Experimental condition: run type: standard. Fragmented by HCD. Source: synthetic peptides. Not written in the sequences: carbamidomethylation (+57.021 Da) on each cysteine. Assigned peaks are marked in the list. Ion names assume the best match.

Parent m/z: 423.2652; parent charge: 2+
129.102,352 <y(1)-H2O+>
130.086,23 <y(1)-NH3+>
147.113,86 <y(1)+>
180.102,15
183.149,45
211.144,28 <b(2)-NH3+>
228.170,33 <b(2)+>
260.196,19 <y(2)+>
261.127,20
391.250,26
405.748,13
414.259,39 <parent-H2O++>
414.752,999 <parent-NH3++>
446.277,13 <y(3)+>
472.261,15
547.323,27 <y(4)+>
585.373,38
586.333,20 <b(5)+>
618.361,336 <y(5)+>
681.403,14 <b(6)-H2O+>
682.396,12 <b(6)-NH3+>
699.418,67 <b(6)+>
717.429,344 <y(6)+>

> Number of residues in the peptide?
Peptide length = 7 residues.

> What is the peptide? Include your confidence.
KVATWLK
P(correct): 99%
Alternative assignments: none

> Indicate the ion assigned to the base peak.
m/z 414.752 represents parent-NH3++, namely the whole peptide after loss of ammonia.